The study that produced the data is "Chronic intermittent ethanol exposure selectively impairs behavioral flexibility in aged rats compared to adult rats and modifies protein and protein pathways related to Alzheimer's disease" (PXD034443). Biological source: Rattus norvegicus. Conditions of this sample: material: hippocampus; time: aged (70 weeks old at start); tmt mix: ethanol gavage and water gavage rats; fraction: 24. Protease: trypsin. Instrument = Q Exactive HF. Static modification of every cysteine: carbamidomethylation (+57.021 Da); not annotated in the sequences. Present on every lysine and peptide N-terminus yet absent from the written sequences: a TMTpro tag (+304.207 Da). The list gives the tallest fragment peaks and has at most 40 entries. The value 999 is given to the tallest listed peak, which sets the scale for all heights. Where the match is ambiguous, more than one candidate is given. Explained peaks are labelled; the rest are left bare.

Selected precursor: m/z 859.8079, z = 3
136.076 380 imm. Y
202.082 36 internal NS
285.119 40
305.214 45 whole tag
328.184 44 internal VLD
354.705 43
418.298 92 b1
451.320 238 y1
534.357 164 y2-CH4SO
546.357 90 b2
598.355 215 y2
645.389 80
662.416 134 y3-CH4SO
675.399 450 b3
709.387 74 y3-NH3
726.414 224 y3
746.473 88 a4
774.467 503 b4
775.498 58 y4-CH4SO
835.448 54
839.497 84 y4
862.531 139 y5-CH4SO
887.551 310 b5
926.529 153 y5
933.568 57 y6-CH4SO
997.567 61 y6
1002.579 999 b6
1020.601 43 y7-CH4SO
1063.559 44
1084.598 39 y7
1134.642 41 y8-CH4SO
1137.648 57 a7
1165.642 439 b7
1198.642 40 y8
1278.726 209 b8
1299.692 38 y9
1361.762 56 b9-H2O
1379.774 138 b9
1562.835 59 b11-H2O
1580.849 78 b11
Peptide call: LQEVLDYLTNSASLQM[+15.9949]K (confidence 0.99)
Modifications: oxidation on M16
Precursor error: +0.1 ppm
Intensity explained: 96%
Source protein: NEDD8-activating enzyme E1 catalytic subunit (Uba3, Q99MI7)
Protein positions: 382-398
Taxon: Rattus norvegicus
Order not shown by the fragments: none